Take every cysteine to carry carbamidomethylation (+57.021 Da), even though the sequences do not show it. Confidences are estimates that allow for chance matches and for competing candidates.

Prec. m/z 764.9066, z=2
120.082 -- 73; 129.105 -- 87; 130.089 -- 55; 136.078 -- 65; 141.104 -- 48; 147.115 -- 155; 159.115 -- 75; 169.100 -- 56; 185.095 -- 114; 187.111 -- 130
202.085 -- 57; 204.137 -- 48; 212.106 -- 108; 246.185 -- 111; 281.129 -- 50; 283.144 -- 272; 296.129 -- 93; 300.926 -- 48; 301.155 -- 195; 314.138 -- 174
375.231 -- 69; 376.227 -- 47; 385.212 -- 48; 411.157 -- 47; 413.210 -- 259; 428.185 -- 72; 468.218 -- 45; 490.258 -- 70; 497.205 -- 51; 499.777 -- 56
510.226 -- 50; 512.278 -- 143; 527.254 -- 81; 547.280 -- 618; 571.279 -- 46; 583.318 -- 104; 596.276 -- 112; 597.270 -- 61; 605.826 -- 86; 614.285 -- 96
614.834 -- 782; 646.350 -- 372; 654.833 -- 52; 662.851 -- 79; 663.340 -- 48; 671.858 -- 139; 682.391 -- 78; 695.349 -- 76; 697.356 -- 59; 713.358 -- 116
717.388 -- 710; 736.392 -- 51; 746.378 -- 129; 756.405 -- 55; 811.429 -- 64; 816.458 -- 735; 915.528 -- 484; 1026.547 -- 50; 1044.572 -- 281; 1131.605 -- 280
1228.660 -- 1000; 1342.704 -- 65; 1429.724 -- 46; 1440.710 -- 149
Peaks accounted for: 147.115 (y1+ +K), 246.185 (y2+ +V), 375.231 (y3+ +E), 490.258 (y4+ +D), 547.280 (y5+ +G), 646.350 (y6+ +V), 717.388 (y7+ +A), 816.458 (y8+ +V), 915.528 (y9+ +V), 1044.572 (y10+ +E), 1131.605 (y11+ +S), 1228.660 (y12+ +P), 614.834 (y12++), 1342.704 (y13+ +N), 671.858 (y13++), 187.111 (b2+ +VS), 301.155 (b3+ +N), 614.285 (b6+ +PSE), 713.358 (b7+ +V), 129.105 (y1-H2O+), 130.089 (y1-NH3+), 605.826 (y12-H2O++), 662.851 (y13-H2O++), 663.340 (y13-NH3++), 169.100 (b2-H2O+), 283.144 (b3-H2O+), 468.218 (b5-NH3+), 596.276 (b6-H2O+), 695.349 (b7-H2O+), 159.115 (a2+), 185.095 (internal-PS), 202.085 (internal-SN), 212.106 (internal-NP), 296.129 (internal-PSE-H2O), 314.138 (internal-PSE), 413.210 (internal-PSEV), 428.185 (internal-NPSE), 512.278 (internal-PSEVV), 583.318 (internal-PSEVVA)
Peptide call: VSNPSEVVAVGDEVK (confidence 0.99)
Modifications: none
Molecular formula: C65H109N17O25
Calculated mass: 1527.7781 Da
Precursor error: +13.5 ppm
Intensity explained: 85%
Bond coverage: 13 of 14
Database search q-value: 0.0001
Source protein: 30S ribosomal protein S1 (rpfA, A0A1D2LUN4)
Organism: Brochothrix thermosphacta
Observed mass: 1527.799 Da
Order not shown by the fragments: V1-S2

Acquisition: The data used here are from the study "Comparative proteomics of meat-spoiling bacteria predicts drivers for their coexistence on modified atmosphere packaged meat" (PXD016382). The sample: material: bacterial cells; medium: meat simulation medium; time: exponential growth phase. The peptides result from digestion with trypsin. The fragmentation method was HCD, and the measurements were made on Q Exactive HF-X.